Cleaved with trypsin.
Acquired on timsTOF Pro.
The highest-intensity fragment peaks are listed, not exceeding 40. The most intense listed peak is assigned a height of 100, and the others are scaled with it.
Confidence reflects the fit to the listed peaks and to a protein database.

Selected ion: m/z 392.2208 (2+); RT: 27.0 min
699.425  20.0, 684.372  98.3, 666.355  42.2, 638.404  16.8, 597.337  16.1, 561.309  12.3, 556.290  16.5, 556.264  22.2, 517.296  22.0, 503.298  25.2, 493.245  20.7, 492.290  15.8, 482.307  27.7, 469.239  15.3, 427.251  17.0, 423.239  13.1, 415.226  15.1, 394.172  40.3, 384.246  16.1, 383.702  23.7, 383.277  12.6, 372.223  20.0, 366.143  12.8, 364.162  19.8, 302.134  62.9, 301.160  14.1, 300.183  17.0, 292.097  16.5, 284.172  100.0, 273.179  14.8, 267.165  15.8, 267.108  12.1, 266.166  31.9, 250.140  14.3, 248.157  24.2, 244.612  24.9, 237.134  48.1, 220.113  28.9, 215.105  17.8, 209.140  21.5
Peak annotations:
y2 +HK	284.172
y4 +VV	482.307
y5 +D	597.337
y6 +S	684.372
b3 +VSD	302.134
y6-H2O	666.355
precursor-NH3++	383.702
Peptide matches:
  VSDVVHK (prob. 95%)
Molecular formula: C34H58N10O11
Calculated mass: 782.4287 Da
Share of listed intensity explained: 36%
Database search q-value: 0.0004
Order not fixed by the main ion series: H6-K7